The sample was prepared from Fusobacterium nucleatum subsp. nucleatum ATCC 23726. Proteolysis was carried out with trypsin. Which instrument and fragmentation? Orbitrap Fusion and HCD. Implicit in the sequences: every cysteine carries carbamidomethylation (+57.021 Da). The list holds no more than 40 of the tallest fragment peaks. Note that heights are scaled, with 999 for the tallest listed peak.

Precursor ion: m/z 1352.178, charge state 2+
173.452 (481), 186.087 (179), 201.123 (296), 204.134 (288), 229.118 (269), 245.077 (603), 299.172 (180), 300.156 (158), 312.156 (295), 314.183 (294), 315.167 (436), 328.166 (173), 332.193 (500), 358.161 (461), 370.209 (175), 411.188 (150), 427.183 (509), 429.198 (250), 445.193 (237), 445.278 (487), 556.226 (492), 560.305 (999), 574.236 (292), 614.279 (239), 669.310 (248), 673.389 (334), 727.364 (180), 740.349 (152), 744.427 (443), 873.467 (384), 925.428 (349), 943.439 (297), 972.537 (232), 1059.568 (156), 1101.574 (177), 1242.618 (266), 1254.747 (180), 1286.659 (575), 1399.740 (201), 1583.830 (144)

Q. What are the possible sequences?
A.
* ESIDEIANALTM[Oxidation]IGQEVEAIDIQGK, 99%

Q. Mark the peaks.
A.
- 204.134: y2+ +GK
- 332.193: y3+ +Q
- 445.278: y4+ +I
- 560.305: y5+ +D
- 673.389: y6+ +I
- 744.427: y7+ +A
- 873.467: y8+ +E
- 972.537: y9+ +V
- 1101.574: y10+ +E
- 1286.659: y12+ +GQ
- 1399.740: y13+ +I
- 445.193: b4+
- 574.236: b5+ +E
- 943.439: b9+
- 314.183: y3-H2O+
- 315.167: y3-NH3+
- 1583.830: y15-CH4SO+
- 312.156: b3-H2O+
- 427.183: b4-H2O+
- 556.226: b5-H2O+
- 669.310: b6-H2O+
- 740.349: b7-H2O+
- 925.428: b9-H2O+
- 186.087: internal-AN
- 201.123: internal-SI
- 229.118: internal-ID
- 245.077: internal-DE
- 299.172: internal-IAN
- 300.156: internal-VEA
- 358.161: internal-IDE
- 370.209: internal-IANA
- 429.198: internal-DEIA

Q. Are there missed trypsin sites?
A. Missed sites: 0.